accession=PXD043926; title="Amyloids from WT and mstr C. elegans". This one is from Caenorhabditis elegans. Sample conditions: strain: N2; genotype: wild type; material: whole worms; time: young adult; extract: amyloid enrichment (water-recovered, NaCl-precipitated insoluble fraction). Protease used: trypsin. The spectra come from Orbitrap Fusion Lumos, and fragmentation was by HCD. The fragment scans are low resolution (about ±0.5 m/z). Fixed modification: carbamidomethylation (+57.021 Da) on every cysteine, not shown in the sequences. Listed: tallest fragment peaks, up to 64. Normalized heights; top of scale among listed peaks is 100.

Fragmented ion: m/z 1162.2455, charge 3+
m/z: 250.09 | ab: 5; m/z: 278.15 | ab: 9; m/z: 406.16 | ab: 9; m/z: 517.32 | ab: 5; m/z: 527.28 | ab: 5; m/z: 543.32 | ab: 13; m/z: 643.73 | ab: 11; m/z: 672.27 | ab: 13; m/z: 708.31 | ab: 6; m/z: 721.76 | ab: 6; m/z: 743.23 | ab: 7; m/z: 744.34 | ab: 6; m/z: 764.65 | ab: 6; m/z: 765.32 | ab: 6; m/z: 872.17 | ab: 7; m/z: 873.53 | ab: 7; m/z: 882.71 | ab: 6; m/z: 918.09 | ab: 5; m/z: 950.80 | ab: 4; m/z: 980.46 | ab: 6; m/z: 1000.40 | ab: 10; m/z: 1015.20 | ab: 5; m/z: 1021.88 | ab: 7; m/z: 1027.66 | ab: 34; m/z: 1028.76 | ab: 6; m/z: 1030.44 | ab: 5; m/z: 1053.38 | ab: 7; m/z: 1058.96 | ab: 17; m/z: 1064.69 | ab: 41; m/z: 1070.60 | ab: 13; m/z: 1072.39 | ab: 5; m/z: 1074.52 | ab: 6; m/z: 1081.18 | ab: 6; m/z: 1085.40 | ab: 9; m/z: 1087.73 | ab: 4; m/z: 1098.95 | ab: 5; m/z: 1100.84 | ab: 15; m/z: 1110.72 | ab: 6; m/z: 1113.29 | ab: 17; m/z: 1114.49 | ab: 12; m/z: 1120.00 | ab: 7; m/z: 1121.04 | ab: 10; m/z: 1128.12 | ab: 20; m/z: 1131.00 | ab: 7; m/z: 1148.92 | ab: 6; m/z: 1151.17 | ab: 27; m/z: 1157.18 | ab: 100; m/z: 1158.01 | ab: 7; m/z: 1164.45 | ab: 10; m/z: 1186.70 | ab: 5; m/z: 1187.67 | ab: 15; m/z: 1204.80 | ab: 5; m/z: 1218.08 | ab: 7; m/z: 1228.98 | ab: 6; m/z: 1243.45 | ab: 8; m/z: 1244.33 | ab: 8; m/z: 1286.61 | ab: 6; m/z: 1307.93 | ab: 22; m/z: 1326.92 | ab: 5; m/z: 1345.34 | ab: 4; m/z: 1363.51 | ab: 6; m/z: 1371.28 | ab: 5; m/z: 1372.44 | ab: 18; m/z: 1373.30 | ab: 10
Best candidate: NYQHEAEQLQESLEEEIEGKNEILRQLSK
Match confidence: 0.99
Mods: none | Elemental formula: C148H238N42O55 | Monoisotopic mass: 3483.7118 Da | Explained intensity: 19% | Backbone bonds with an ion: 8 of 28 | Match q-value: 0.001 | Stretches of unproven order: N1-Y2, E7-Q8, Q10-I23, L24-K29
Peak annotations: y20++ (1186.70); y21++ (1243.45); b2 (278.15); b3 (406.16); b4 (543.32); b5 (672.27); b6 (743.23); b8 (1000.40); b23++ (1371.28); b19-H2O++ (1120.00); a2 (250.09); a9 (1085.40); y26+++ or b17-NH3++ (1027.66)